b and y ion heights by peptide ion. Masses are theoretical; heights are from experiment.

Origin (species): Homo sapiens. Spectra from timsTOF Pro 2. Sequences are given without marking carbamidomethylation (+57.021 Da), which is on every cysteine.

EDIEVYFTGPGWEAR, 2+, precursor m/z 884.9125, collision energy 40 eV
m_z=487.203 | h=1000 | annotation=b4
m_z=772.374 | h=709 | annotation=y7
m_z=586.272 | h=627 | annotation=b5
m_z=358.161 | h=518 | annotation=b3
m_z=1020.490 | h=486 | annotation=y9
m_z=873.421 | h=423 | annotation=y8
m_z=375.199 | h=359 | annotation=y3
m_z=715.352 | h=336 | annotation=y6
m_z=749.335 | h=332 | annotation=b6
m_z=997.451 | h=241 | annotation=b8
m_z=896.404 | h=214 | annotation=b7
m_z=245.077 | h=209 | annotation=b2
m_z=1183.553 | h=150 | annotation=y10
m_z=1208.547 | h=109 | annotation=b11
m_z=561.278 | h=100 | annotation=y4
m_z=1282.621 | h=50 | annotation=y11
m_z=618.299 | h=45 | annotation=y5
m_z=1054.473 | h=45 | annotation=b9
m_z=1411.664 | h=45 | annotation=y12

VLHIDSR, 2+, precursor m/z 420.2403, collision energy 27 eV
m_z=627.321 | h=1000 | annotation=y5
m_z=490.262 | h=759 | annotation=y4
m_z=262.151 | h=551 | annotation=y2
m_z=350.219 | h=538 | annotation=b3
m_z=377.178 | h=323 | annotation=y3
m_z=578.330 | h=260 | annotation=b5
m_z=740.405 | h=171 | annotation=y6

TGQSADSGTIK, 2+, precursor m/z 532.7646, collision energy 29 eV
m_z=778.394 | h=1000 | annotation=y8
m_z=691.362 | h=771 | annotation=y7
m_z=620.325 | h=716 | annotation=y6
m_z=505.298 | h=432 | annotation=y5
m_z=418.266 | h=344 | annotation=y4
m_z=361.245 | h=328 | annotation=y3
m_z=374.167 | h=284 | annotation=b4
m_z=260.197 | h=246 | annotation=y2
m_z=906.453 | h=235 | annotation=y9
m_z=963.474 | h=224 | annotation=y10
m_z=805.332 | h=213 | annotation=b9
m_z=647.263 | h=202 | annotation=b7
m_z=704.285 | h=186 | annotation=b8
m_z=445.204 | h=120 | annotation=b5
m_z=287.135 | h=55 | annotation=b3

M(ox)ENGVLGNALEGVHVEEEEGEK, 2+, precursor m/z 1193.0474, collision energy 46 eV
m_z=902.404 | h=1000 | annotation=b9
m_z=1241.564 | h=979 | annotation=y11
m_z=391.128 | h=958 | annotation=b3
m_z=547.218 | h=938 | annotation=b5
m_z=720.305 | h=896 | annotation=y6
m_z=448.150 | h=833 | annotation=b4
m_z=660.302 | h=812 | annotation=b6
m_z=462.219 | h=750 | annotation=y4
m_z=591.262 | h=583 | annotation=y5
m_z=717.324 | h=458 | annotation=b7
m_z=1184.543 | h=271 | annotation=y10

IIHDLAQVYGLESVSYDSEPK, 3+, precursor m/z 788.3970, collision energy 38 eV
m_z=445.758 | h=1000 | annotation=b8++
m_z=555.801 | h=911 | annotation=b10++
m_z=791.441 | h=792 | annotation=b7
m_z=924.431 | h=713 | annotation=y8
m_z=364.234 | h=653 | annotation=b3
m_z=676.864 | h=604 | annotation=b12++
m_z=332.195 | h=594 | annotation=b6++
m_z=825.362 | h=574 | annotation=y7
m_z=570.756 | h=544 | annotation=y10++
m_z=527.290 | h=515 | annotation=b9++
m_z=396.224 | h=465 | annotation=b7++
m_z=244.166 | h=456 | annotation=y2
m_z=1110.594 | h=456 | annotation=b10
m_z=413.185 | h=436 | annotation=y7++
m_z=612.343 | h=406 | annotation=b11++
m_z=373.208 | h=386 | annotation=y3
m_z=479.261 | h=386 | annotation=b4
m_z=738.330 | h=386 | annotation=y6
m_z=1310.611 | h=386 | annotation=y12
m_z=575.267 | h=366 | annotation=y5
m_z=592.345 | h=307 | annotation=b5
m_z=890.509 | h=307 | annotation=b8
m_z=1053.573 | h=297 | annotation=b9
m_z=663.382 | h=287 | annotation=b6
m_z=1011.463 | h=257 | annotation=y9
m_z=1140.505 | h=238 | annotation=y10
m_z=460.240 | h=198 | annotation=y4
m_z=1125.550 | h=198 | annotation=y20++

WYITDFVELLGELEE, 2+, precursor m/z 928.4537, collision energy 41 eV
m_z=802.419 | h=1000 | annotation=y7
m_z=350.150 | h=948 | annotation=b2
m_z=390.187 | h=569 | annotation=y3
m_z=576.251 | h=552 | annotation=y5
m_z=925.445 | h=500 | annotation=b7
m_z=689.335 | h=483 | annotation=y6
m_z=1280.656 | h=362 | annotation=b10
m_z=931.462 | h=224 | annotation=y8
m_z=277.103 | h=207 | annotation=y2
m_z=679.309 | h=207 | annotation=b5

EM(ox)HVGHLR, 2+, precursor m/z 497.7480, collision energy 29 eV
m_z=482.283 | h=1000 | annotation=y4
m_z=581.352 | h=750 | annotation=y5
m_z=414.144 | h=469 | annotation=b3
m_z=513.213 | h=354 | annotation=b4
m_z=718.411 | h=302 | annotation=y6
m_z=425.262 | h=224 | annotation=y3
m_z=570.234 | h=62 | annotation=b5
m_z=288.203 | h=57 | annotation=y2
m_z=707.293 | h=57 | annotation=b6
m_z=820.377 | h=57 | annotation=b7

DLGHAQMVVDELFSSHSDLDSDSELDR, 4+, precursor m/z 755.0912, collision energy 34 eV
m_z=753.335 | h=1000 | annotation=b7
m_z=426.705 | h=798 | annotation=b8++
m_z=734.332 | h=798 | annotation=y6
m_z=855.366 | h=738 | annotation=y15++
m_z=377.171 | h=702 | annotation=b7++
m_z=781.832 | h=690 | annotation=y14++
m_z=738.316 | h=679 | annotation=y13++
m_z=619.305 | h=655 | annotation=y5
m_z=936.391 | h=655 | annotation=y8
m_z=411.185 | h=643 | annotation=y7++
m_z=815.383 | h=631 | annotation=b15++
m_z=911.908 | h=631 | annotation=y16++
m_z=525.241 | h=607 | annotation=y9++
m_z=976.429 | h=595 | annotation=y17++
m_z=1083.477 | h=595 | annotation=y19++
m_z=622.294 | h=583 | annotation=b6
m_z=423.199 | h=548 | annotation=b4
m_z=821.364 | h=536 | annotation=y7
m_z=533.753 | h=464 | annotation=b10++
m_z=852.403 | h=464 | annotation=b8
m_z=403.230 | h=452 | annotation=y3
m_z=476.239 | h=345 | annotation=b9++
m_z=494.236 | h=345 | annotation=b5
m_z=532.273 | h=345 | annotation=y4
m_z=598.274 | h=333 | annotation=b11++
m_z=728.350 | h=333 | annotation=b13++
m_z=654.816 | h=322 | annotation=b12++
m_z=694.800 | h=286 | annotation=y12++
m_z=1195.541 | h=274 | annotation=b11
m_z=951.472 | h=262 | annotation=b9
m_z=1049.475 | h=262 | annotation=y9
m_z=1033.943 | h=238 | annotation=y18++
m_z=290.146 | h=155 | annotation=y2
m_z=1164.501 | h=143 | annotation=y10
m_z=984.941 | h=131 | annotation=b18++
m_z=1041.484 | h=131 | annotation=b19++
m_z=1308.625 | h=131 | annotation=b12
m_z=310.156 | h=119 | annotation=y5++
m_z=1066.499 | h=119 | annotation=b10

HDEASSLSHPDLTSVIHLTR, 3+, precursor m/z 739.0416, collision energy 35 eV
m_z=626.356 | h=1000 | annotation=y11++
m_z=695.815 | h=850 | annotation=b13++
m_z=531.236 | h=800 | annotation=b10++
m_z=1039.529 | h=800 | annotation=y19++
m_z=482.710 | h=690 | annotation=b9++
m_z=645.291 | h=600 | annotation=b12++
m_z=253.093 | h=590 | annotation=b2
m_z=838.460 | h=550 | annotation=y15++
m_z=588.749 | h=530 | annotation=b11++
m_z=694.886 | h=530 | annotation=y12++
m_z=982.016 | h=520 | annotation=y18++
m_z=639.394 | h=510 | annotation=y5
m_z=739.331 | h=500 | annotation=b14++
m_z=827.353 | h=480 | annotation=b8
m_z=917.495 | h=470 | annotation=y17++
m_z=740.321 | h=460 | annotation=b7
m_z=382.136 | h=440 | annotation=b3
m_z=627.237 | h=410 | annotation=b6
m_z=453.173 | h=380 | annotation=b4
m_z=577.830 | h=380 | annotation=y10++
m_z=964.412 | h=370 | annotation=b9
m_z=881.976 | h=360 | annotation=y16++
m_z=845.408 | h=350 | annotation=b16++
m_z=540.205 | h=340 | annotation=b5
m_z=526.310 | h=290 | annotation=y4
m_z=389.251 | h=260 | annotation=y3
m_z=276.167 | h=240 | annotation=y2
m_z=463.775 | h=240 | annotation=y8++
m_z=1154.653 | h=240 | annotation=y10
m_z=788.866 | h=140 | annotation=b15++
m_z=1039.626 | h=130 | annotation=y9
m_z=738.462 | h=110 | annotation=y6
m_z=825.494 | h=110 | annotation=y7
m_z=926.542 | h=100 | annotation=y8
m_z=1251.706 | h=100 | annotation=y11

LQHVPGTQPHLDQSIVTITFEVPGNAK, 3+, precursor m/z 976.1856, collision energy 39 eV
m_z=478.277 | h=1000 | annotation=b4
m_z=1107.089 | h=736 | annotation=b20++
m_z=875.965 | h=708 | annotation=b16++
m_z=379.209 | h=500 | annotation=b3
m_z=585.336 | h=500 | annotation=y6
m_z=486.267 | h=486 | annotation=y5
m_z=962.494 | h=306 | annotation=y9
m_z=632.352 | h=153 | annotation=b6
m_z=714.378 | h=153 | annotation=y7

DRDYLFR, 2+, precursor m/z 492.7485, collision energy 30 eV
m_z=387.162 | h=1000 | annotation=b3
m_z=272.135 | h=979 | annotation=b2
m_z=598.335 | h=979 | annotation=y4
m_z=322.187 | h=750 | annotation=y2
m_z=810.378 | h=750 | annotation=b6
m_z=713.362 | h=646 | annotation=y5
m_z=663.310 | h=604 | annotation=b5
m_z=435.271 | h=542 | annotation=y3
m_z=550.226 | h=542 | annotation=b4

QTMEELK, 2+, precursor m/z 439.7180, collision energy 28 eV
m_z=649.323 | h=1000 | annotation=y5
m_z=518.282 | h=922 | annotation=y4
m_z=260.197 | h=226 | annotation=y2
m_z=750.370 | h=207 | annotation=y6
m_z=389.239 | h=194 | annotation=y3
m_z=361.154 | h=106 | annotation=b3
m_z=619.239 | h=101 | annotation=b5
m_z=732.323 | h=55 | annotation=b6

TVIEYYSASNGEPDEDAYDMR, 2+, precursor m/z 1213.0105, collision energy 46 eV
m_z=421.186 | h=1000 | annotation=y3
m_z=655.287 | h=837 | annotation=y5
m_z=1240.479 | h=837 | annotation=y10
m_z=606.313 | h=714 | annotation=b5
m_z=1014.478 | h=633 | annotation=b9
m_z=584.250 | h=469 | annotation=y4
m_z=1111.436 | h=449 | annotation=y9
m_z=769.377 | h=245 | annotation=b6
m_z=770.314 | h=224 | annotation=y6
m_z=856.409 | h=204 | annotation=b7
m_z=927.446 | h=204 | annotation=b8